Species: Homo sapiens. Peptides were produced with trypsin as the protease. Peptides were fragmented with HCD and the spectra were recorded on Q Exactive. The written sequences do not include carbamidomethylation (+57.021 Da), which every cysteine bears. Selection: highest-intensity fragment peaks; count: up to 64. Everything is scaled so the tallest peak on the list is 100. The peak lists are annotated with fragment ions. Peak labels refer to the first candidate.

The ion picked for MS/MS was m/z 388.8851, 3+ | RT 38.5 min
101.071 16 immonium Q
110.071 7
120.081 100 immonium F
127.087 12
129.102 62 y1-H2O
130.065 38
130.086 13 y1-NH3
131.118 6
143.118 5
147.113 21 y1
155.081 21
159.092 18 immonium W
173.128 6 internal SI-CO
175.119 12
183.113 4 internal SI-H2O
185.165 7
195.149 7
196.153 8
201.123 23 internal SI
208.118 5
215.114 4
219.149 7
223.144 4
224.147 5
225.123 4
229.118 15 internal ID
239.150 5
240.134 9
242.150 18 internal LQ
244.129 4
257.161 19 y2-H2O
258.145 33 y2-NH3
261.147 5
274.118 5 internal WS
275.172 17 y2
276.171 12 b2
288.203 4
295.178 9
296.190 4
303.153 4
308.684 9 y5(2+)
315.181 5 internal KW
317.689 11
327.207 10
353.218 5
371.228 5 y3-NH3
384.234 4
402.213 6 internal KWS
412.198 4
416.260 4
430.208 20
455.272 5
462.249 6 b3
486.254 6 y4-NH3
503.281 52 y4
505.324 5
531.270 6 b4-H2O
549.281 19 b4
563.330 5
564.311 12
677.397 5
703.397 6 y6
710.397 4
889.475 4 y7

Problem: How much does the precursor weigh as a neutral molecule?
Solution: 1163.633 Da, i.e. (m/z − 1.00728) × 3.

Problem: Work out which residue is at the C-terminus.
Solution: K, lysine.

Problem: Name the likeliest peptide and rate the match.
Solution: FKWSIDLQK
Conf.: confident, 99%

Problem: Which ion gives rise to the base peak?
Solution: mz=120.081; ion=immonium F; description=the immonium ion of phenylalanine

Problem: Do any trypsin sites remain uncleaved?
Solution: 1 missed: after K2.

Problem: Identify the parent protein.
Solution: [Pyruvate dehydrogenase [acetyl-transferring]]-phosphatase 1, mitochondrial (PDP1, Q9P0J1), residues 358 to 366.